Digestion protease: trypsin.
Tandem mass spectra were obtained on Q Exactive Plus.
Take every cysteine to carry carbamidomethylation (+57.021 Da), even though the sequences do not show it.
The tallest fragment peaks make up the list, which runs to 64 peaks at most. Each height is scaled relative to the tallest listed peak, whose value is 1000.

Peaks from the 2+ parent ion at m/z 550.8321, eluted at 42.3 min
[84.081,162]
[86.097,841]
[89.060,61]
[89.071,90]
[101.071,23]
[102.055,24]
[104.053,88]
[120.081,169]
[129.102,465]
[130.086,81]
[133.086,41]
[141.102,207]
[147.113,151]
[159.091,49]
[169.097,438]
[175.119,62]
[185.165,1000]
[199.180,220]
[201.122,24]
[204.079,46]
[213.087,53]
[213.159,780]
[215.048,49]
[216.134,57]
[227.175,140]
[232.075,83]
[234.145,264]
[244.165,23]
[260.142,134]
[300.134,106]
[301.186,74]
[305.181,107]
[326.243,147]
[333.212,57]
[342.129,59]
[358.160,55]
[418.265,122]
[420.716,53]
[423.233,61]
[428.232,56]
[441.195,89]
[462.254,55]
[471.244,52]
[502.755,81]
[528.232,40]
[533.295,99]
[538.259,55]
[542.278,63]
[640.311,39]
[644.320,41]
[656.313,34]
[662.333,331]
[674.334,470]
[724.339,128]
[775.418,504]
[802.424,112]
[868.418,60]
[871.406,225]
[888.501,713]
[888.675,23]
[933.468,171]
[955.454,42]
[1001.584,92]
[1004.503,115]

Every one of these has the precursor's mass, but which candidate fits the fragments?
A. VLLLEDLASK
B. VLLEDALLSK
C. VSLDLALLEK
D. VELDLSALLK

The answer is A, VLLLEDLASK.

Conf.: near certain
Peaks accounted for: 147.11 is y1 | 234.15 is y2 | 305.18 is y3 | 418.27 is y4 | 533.30 is y5 | 662.33 is y6 | 775.42 is y7 | 888.50 is y8 | 1001.58 is y9 | 213.16 is b2 | 326.24 is b3 | 129.10 is y1-H2O | 130.09 is y1-NH3 | 216.13 is y2-H2O | 644.32 is y6-H2O | 185.17 is a2 | 199.18 is int LL-CO | 227.18 is int LL | 358.16 is int LED | 471.24 is int LLED | 84.08 is imm(K-NH3) | 86.10 is imm(L/I) | 102.06 is imm(E)